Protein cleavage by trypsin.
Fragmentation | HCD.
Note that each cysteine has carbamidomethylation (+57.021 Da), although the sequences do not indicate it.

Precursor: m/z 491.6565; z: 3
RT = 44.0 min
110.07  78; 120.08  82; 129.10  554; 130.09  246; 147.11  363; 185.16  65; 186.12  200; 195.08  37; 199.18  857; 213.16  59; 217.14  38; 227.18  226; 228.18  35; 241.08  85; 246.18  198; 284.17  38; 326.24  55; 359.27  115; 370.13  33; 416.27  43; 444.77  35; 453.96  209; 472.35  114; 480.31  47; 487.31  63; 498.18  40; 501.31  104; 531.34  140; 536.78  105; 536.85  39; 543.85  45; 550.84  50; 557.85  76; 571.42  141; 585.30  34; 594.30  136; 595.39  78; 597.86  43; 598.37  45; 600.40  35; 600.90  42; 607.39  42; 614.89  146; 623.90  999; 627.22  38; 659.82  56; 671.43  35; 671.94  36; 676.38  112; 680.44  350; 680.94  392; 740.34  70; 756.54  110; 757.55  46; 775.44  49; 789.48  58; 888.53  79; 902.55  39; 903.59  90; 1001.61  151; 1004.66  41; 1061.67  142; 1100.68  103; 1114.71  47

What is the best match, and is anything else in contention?
LLGKGTFGKVILVK, probability 99%

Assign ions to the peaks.
y12^2: 623.90
a2: 199.18
y1-H2O: 129.10
y13^2 isotope: 680.94
y1: 147.11
y13^2: 680.44
y1-NH3: 130.09
b2: 227.18
y13^3: 453.96
int. GK: 186.12
y2: 246.18
b10: 1001.61
y12-H2O^2: 614.89
y10: 1061.67
y5: 571.42
y10^2: 531.34
y3: 359.27
y4: 472.35
y7: 756.54
b10^2: 501.31
y8: 903.59
F immonium: 120.08
y11^2: 595.39
b11^2: 557.85
int. VI-CO: 185.16
int. VI: 213.16
int. VIL: 326.24
b11: 1114.71
y12^3: 416.27
y9: 1004.66
b9: 902.55
y13-H2O^2 isotope: 671.94
y13-H2O^2: 671.43